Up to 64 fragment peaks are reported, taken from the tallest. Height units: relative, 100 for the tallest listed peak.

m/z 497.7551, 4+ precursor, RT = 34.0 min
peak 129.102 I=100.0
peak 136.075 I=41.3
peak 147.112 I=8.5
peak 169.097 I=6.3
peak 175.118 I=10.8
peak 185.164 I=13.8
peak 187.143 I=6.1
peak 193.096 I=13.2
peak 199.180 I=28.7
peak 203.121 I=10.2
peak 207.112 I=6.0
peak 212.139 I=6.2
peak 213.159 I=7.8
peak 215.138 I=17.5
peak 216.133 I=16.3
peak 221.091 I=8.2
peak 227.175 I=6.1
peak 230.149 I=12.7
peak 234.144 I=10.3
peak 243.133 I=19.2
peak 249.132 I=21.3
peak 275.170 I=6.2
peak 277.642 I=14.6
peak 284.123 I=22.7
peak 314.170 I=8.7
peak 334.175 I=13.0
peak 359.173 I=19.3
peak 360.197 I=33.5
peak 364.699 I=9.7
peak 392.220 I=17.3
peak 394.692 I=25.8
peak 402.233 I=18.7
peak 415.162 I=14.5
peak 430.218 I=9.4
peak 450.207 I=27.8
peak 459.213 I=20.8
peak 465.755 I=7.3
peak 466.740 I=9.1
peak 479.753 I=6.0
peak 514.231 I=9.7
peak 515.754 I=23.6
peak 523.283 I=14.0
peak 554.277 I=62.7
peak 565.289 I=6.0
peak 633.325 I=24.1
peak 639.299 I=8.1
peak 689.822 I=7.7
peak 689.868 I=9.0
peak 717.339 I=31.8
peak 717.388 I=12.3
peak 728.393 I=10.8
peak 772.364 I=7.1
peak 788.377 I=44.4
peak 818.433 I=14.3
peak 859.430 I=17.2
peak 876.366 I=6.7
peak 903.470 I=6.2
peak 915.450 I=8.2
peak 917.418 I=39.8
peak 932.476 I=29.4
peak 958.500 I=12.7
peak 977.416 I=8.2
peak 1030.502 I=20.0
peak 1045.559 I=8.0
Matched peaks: {"y5+": 554.277, "y7+": 788.377, "Y immonium": 136.075, "y8+": 917.418, "y3+": 360.197, "y6+": 717.339, "y8-H2O++": 450.207, "y7++": 394.692, "y9++": 515.754, "PAD internal": 284.123, "y4++": 249.132, "y8++": 459.213, "y9+": 1030.502, "y6++": 359.173, "IE internal": 243.133, "IE-CO internal": 215.138, "b8+": 859.430, "b2+": 216.133, "y5++": 277.642, "PADM internal": 415.162, "VI-CO internal": 185.164, "YG-CO internal": 193.096, "KT internal": 230.149, "b9+": 958.500, "b7+": 728.393, "y1+": 175.118, "b7++": 364.699, "PADMV internal": 514.231, "b8++": 430.218, "IEA internal": 314.170, "YG internal": 221.091, "VI internal": 213.159, "y14++": 772.364, "PA internal": 169.097, "KT-H2O internal": 212.139, "b9++": 479.753, "y10++": 565.289}
Candidate: SKTKPADMVIEAYGHGQR (prob. 0.98)
PTMs: none
Chemical formula: C85H138N26O27S
Intensity explained: 63%
Observed mass: 1986.991 Da

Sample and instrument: Taxon: Homo sapiens. Sample conditions: clinical group: histologically normal; time: fetal; material: liver; extract: basic reversed-phase peptide fractionation; method: basic reversed-phase fractionation, LTQ Orbitrap Elite; fraction: 01. Spectra were acquired by HCD fragmentation.